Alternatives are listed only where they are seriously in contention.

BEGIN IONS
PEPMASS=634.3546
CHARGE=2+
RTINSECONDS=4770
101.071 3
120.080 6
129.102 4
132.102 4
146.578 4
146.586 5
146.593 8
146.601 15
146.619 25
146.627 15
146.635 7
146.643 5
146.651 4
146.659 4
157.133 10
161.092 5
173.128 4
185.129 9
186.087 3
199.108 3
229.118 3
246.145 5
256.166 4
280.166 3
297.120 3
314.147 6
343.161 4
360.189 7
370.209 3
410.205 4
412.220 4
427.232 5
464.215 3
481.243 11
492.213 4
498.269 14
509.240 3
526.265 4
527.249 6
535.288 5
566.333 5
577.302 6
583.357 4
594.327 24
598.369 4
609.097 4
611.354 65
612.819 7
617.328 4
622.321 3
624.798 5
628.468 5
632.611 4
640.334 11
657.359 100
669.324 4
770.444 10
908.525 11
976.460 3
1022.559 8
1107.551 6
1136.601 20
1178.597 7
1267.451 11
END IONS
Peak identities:
132.102 y1 +L
246.145 y2 +N
360.189 y3 +N
657.359 y6 +PTV
770.444 y7 +I
185.129 b2 +AL
256.166 b3 +A
370.209 b4 +N
498.269 b5 +Q
611.354 b6 +I
908.525 b9 +PTV
1022.559 b10 +N
1136.601 b11 +N
229.118 y2-NH3
343.161 y3-NH3
640.334 y6-NH3
481.243 b5-NH3
594.327 b6-NH3
157.133 a2
583.357 a6
186.087 int(AN)
199.108 int(PT)
314.147 int(ANQ)
412.220 int(PTVN)
427.232 int(LANQ)
526.265 int(PTVNN)
101.071 immonium Q
ID: ALANQIPTVNNL - very high
PTMs: none
Bonds covered: 8 of 11
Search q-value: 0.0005
Source protein: DNA mismatch repair protein Msh2 (MSH2, P43246)
Species: Homo sapiens
Neutral mass: 1266.695 Da

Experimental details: Species: Homo sapiens. Conditions of this sample: run type: fraction series; strain: SK-N-MC expressing HLA-A*02:01; material: cells; health: Ewing sarcoma; treatment: untreated; extract: HLA class I peptides (bb7.2 immunoprecipitation); fraction: 2. Protease: none. Instrument | Orbitrap Fusion.